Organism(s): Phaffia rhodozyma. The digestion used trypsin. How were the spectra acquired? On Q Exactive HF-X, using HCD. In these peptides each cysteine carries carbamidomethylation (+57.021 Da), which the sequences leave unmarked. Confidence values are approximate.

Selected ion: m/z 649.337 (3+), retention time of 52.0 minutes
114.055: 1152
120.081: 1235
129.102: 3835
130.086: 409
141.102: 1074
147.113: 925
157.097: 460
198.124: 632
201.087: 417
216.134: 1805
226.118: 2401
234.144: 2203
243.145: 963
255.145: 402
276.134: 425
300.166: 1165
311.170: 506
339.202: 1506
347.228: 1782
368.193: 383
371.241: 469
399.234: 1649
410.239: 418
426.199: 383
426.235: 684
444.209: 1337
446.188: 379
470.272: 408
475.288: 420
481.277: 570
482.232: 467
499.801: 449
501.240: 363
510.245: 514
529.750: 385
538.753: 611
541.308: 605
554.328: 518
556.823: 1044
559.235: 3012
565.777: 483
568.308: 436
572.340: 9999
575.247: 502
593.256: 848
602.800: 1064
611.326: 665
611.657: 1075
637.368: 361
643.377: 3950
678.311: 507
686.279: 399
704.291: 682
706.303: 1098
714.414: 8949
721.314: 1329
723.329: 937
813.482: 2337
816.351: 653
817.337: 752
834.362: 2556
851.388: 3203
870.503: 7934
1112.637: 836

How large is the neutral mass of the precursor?
First m/z − 1.00728, then × 3: 1944.989 Da.

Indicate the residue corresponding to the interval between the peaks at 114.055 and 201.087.
Observed difference: 87.032. Matching residue: serine (S). Residue mass: 87.032.

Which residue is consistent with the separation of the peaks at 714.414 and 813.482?
gap=99.068; residue=valine (V); residue mass=99.068

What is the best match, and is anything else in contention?
(ac)-ASKDDFQK(gg)GVAAPQLSK [99%]

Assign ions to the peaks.
y1 at 147.113, y2 at 234.144, y3 at 347.228, y4 at 475.288, y5 at 572.340, y6 at 643.377, y7 at 714.414, y8 at 813.482, y9 at 870.503, y10 at 1112.637, y10++ at 556.823, y16+++ at 611.657, b1 at 114.055, b2 at 201.087, b4 at 444.209, b5 at 559.235, b6 at 706.303, b7 at 834.362, b8++ at 538.753, y1-H2O at 129.102, y1-NH3 at 130.086, y2-H2O at 216.134, y5-H2O at 554.328, b3-H2O at 311.170, b4-H2O at 426.199, b7-H2O at 816.351, b7-NH3 at 817.337, b8-H2O++ at 529.750, a6 at 678.311, internal-GV at 157.097, internal-PQ-CO at 198.124, internal-PQ at 226.118, internal-FQ at 276.134, internal-K(gg)G at 300.166, internal-PQL at 339.202, internal-AAPQ at 368.193, internal-K(gg)GV at 399.234, internal-APQL at 410.239, internal-PQLS at 426.235, internal-SKDD at 446.188, internal-K(gg)GVA at 470.272, immonium F at 120.081